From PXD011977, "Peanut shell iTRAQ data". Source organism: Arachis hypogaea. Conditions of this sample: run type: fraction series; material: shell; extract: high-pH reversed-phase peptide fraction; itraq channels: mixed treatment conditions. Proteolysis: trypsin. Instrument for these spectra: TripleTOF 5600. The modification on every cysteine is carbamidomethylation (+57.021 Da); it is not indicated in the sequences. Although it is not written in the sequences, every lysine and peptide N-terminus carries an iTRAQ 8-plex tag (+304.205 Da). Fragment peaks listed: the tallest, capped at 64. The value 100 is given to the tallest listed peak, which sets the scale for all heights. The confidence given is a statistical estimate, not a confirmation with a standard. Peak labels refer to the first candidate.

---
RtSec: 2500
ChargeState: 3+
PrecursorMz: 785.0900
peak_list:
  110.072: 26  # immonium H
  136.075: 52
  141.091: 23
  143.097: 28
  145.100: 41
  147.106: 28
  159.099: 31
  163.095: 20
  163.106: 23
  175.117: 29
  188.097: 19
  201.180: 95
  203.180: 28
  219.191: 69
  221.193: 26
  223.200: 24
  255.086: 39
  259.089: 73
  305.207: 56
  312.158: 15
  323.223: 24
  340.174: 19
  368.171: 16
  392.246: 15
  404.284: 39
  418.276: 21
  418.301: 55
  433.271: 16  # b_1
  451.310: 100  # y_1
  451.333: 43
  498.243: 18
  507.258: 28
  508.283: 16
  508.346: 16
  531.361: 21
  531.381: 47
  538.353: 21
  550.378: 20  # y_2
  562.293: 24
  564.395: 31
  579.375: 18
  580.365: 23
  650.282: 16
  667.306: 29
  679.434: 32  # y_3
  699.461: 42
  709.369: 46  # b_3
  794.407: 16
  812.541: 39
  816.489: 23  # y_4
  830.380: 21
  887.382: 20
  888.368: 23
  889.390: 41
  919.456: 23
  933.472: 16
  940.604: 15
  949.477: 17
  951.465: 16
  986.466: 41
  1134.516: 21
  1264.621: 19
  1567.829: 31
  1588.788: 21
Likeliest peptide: QEFPLQELFTHEVK [good]
Mods: only the fixed ones | Elemental formula: C95[13C]14H169N25[15N]2O30 | Intensity explained: 13% | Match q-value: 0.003 | Order not fixed by the main ion series: E2-F3, P4-T10